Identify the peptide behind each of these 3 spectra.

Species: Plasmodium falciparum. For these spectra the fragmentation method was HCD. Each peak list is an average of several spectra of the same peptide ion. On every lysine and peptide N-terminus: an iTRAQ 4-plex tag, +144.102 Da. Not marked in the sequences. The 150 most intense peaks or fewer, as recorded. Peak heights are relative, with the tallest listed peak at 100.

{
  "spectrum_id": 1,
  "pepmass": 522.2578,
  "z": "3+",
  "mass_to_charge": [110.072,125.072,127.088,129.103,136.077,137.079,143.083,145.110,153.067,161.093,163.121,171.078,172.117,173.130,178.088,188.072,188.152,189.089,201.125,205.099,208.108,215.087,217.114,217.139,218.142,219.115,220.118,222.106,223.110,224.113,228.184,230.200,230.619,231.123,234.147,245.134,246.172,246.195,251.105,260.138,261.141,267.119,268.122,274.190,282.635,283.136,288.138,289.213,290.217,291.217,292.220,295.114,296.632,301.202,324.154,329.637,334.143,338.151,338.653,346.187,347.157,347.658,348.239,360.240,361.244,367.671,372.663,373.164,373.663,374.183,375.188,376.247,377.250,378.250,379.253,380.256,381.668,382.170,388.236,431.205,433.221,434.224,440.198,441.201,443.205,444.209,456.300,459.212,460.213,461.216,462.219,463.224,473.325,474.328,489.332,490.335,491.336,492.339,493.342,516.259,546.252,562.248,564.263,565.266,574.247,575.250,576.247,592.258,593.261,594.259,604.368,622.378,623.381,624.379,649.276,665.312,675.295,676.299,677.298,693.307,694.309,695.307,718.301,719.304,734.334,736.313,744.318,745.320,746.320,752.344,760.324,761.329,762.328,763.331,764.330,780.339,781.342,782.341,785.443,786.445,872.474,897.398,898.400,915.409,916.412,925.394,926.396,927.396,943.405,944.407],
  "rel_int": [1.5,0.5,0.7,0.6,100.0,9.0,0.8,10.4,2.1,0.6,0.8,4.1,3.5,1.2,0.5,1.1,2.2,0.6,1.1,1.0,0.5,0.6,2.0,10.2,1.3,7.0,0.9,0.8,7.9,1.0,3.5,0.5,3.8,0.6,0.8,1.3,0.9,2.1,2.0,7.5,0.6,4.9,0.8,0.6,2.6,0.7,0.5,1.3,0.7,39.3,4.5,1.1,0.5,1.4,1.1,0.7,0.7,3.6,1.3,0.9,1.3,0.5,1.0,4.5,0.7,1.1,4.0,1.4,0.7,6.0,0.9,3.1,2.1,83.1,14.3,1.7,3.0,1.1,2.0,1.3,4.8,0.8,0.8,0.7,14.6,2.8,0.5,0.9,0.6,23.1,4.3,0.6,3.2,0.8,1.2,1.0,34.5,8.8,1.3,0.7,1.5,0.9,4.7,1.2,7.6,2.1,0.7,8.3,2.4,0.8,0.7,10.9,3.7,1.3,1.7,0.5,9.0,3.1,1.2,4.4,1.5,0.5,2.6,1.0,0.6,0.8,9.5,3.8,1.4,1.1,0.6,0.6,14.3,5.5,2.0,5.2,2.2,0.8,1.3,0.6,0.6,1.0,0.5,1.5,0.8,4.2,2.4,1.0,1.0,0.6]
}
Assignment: DNSMTSYMLSK, near certain
Elemental formula: C60[13C]6H109N15[15N]2O22S2; Monoisotopic mass: 1563.7517 Da; Bond coverage: 10 of 10
Fragment assignments:
- 136.077: imm(Y)
- 137.079: imm(Y) isotope
- 145.110: intact tag
- 161.093: internal TS-CO
- 171.078: internal TS-H2O
- 173.130: internal LS-CO
- 189.089: internal TS
- 201.125: internal LS
- 217.139: internal ML-CO
- 218.142: internal ML-CO isotope
- 223.110: internal SY-CO
- 224.113: internal SY-CO isotope
- 245.134: internal ML
- 246.172: y3++
- 251.105: internal SY
- 260.138: b1
- 261.141: b1 isotope
- 267.119: internal YM-CO
- 268.122: internal YM-CO isotope
- 274.190: y1-NH3
- 291.217: y1
- 292.220: y1 isotope
- 295.114: internal YM
- 346.187: a2
- 360.240: y2-H2O
- 361.244: y2-H2O isotope
- 374.183: b2
- 375.188: b2 isotope
- 378.250: y2
- 379.253: y2 isotope
- 380.256: y2 2nd isotope
- 433.221: a3
- 434.224: a3 isotope
- 443.205: b3-H2O
- 444.209: b3-H2O isotope
- 461.216: b3
- 462.219: b3 isotope
- 463.224: b3 2nd isotope
- 473.325: y3-H2O
- 474.328: y3-H2O isotope
- 491.336: y3
- 492.339: y3 isotope
- 493.342: y3 2nd isotope
- 516.259: prec-H2O+++
- 564.263: a4
- 565.266: a4 isotope
- 574.247: b4-H2O
- 575.250: b4-H2O isotope
- 576.247: b4-H2O 2nd isotope
- 592.258: b4
- 593.261: b4 isotope
- 594.259: b4 2nd isotope
- 604.368: y4-H2O
- 622.378: y4
- 623.381: y4 isotope
- 624.379: y4 2nd isotope
- 665.312: a5
- 675.295: b5-H2O
- 676.299: b5-H2O isotope
- 677.298: b5-H2O 2nd isotope
- 693.307: b5
- 694.309: b5 isotope
- 695.307: b5 2nd isotope
- 752.344: a6
- 762.328: b6-H2O
- 763.331: b6-H2O isotope
- 764.330: b6-H2O 2nd isotope
- 780.339: b6
- 781.342: b6 isotope
- 782.341: b6 2nd isotope
- 785.443: y5
- 786.445: y5 isotope
- 872.474: y6
- 915.409: a7
- 916.412: a7 isotope
- 925.394: b7-H2O
- 926.396: b7-H2O isotope
- 927.396: b7-H2O 2nd isotope
- 943.405: b7
- 944.407: b7 isotope

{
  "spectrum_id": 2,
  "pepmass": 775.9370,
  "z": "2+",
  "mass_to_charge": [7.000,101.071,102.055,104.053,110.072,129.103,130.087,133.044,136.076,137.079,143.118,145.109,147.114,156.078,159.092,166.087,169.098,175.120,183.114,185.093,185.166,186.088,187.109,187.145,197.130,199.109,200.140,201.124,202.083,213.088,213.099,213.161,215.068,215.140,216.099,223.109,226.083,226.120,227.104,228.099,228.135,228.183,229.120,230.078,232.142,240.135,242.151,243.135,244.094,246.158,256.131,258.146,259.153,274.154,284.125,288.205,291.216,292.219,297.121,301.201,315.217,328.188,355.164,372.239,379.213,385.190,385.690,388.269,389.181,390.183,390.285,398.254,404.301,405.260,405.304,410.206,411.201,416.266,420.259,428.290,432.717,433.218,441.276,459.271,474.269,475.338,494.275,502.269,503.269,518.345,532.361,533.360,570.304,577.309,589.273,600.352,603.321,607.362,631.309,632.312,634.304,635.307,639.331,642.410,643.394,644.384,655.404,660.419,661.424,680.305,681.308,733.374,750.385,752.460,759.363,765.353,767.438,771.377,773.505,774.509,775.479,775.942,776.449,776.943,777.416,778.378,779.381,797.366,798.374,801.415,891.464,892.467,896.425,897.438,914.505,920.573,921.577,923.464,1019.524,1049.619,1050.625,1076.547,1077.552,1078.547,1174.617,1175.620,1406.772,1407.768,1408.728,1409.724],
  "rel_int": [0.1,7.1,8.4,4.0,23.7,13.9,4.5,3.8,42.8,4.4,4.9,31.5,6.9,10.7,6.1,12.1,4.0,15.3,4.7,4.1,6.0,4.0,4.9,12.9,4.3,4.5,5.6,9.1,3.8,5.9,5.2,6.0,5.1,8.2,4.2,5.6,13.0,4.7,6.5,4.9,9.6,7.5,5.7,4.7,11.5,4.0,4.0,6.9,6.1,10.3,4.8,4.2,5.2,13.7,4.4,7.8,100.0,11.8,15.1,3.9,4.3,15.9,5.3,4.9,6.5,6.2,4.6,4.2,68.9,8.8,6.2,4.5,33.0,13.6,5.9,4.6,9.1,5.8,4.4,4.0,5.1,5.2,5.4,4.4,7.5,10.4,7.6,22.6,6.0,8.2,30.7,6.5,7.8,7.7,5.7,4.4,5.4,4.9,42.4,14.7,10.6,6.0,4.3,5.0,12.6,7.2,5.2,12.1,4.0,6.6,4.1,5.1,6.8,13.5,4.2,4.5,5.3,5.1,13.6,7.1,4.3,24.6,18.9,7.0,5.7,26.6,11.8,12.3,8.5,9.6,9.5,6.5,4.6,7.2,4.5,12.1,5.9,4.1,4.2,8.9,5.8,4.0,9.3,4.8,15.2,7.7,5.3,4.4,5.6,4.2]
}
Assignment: EDIEFLQGAIK, near certain
Elemental formula: C65[13C]6H115N15[15N]2O21; Monoisotopic mass: 1549.8595 Da; Bond coverage: 10 of 10
Fragment assignments:
- 101.071: imm(Q)
- 102.055: imm(E)
- 145.109: intact tag
- 242.151: internal GAI
- 246.158: a1
- 274.154: b1
- 291.216: y1
- 292.219: y1 isotope
- 389.181: b2
- 390.183: b2 isotope
- 404.301: y2
- 405.304: y2 isotope
- 474.269: a3
- 475.338: y3
- 502.269: b3
- 503.269: b3 isotope
- 532.361: y4
- 533.360: y4 isotope
- 603.321: a4
- 631.309: b4
- 632.312: b4 isotope
- 643.394: y5-NH3
- 660.419: y5
- 661.424: y5 isotope
- 750.385: a5
- 773.505: y6
- 774.509: y6 isotope
- 775.942: prec++
- 776.449: prec++ isotope
- 776.943: prec++ 2nd isotope
- 778.378: b5
- 779.381: b5 isotope
- 891.464: b6
- 892.467: b6 isotope
- 920.573: y7
- 921.577: y7 isotope
- 1019.524: b7
- 1049.619: y8
- 1050.625: y8 isotope
- 1076.547: b8

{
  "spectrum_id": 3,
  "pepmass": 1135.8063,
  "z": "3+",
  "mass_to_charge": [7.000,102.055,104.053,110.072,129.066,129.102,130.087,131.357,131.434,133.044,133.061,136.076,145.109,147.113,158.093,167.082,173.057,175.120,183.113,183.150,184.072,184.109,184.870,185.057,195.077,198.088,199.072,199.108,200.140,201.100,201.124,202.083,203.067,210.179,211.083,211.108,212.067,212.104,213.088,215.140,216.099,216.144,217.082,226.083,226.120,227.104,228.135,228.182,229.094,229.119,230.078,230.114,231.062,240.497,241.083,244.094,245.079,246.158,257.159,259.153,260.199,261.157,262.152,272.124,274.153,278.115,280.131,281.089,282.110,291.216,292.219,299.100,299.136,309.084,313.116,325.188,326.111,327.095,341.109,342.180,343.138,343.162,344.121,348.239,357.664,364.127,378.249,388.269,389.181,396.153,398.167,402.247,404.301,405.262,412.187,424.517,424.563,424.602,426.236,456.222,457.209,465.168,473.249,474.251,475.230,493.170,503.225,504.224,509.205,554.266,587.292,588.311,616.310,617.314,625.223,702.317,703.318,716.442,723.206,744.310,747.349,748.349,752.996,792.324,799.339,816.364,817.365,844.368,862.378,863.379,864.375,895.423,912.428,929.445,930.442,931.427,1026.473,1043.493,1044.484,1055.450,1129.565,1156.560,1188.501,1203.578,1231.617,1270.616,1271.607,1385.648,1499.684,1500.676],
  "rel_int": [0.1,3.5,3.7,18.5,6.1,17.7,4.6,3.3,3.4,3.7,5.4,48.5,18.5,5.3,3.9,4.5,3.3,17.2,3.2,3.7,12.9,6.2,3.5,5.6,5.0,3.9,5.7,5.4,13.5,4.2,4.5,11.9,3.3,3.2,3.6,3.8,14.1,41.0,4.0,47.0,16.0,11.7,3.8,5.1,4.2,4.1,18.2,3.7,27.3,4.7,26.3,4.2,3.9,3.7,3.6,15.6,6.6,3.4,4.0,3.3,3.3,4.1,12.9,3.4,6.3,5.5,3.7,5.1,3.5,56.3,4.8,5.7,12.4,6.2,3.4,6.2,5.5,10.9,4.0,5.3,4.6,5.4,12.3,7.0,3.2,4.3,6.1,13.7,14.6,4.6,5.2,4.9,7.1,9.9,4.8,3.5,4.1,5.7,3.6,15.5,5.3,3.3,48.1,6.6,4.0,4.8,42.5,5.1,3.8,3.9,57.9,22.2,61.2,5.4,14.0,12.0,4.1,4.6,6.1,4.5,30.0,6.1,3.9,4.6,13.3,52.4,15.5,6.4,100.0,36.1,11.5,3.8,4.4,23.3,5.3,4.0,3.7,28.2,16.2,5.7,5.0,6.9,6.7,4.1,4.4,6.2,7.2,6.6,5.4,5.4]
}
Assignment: E(pyro)DNIM(ox)DPDNS(ph)DNPNINDNLNINDNPNSR, very likely
Elemental formula: C129[13C]3H206N42[15N]O59PS; Monoisotopic mass: 3404.3970 Da; Bond coverage: 12 of 27
Fragment assignments:
- 104.053: imm(M)
- 145.109: intact tag
- 158.093: y1-NH3
- 175.120: y1
- 262.152: y2
- 299.136: internal PNS
- 325.188: internal PNI
- 342.180: internal NIN
- 343.162: internal DNI
- 344.121: internal NDN
- 456.222: y4-NH3
- 457.209: internal NIND
- 473.249: y4
- 474.251: y4 isotope
- 554.266: internal PNIND
- 587.292: y5
- 702.317: y6
- 703.318: y6 isotope
- 723.206: internal PDNS(ph)DN
- 799.339: y7-NH3
- 816.364: y7
- 817.365: y7 isotope
- 912.428: y16++
- 929.445: y8
- 930.442: y8 isotope
- 1026.473: y9-NH3
- 1043.493: y9
- 1044.484: y9 isotope
- 1270.616: y11
- 1271.607: y11 isotope
- 1385.648: y12
- 1499.684: y13
- 1500.676: y13 isotope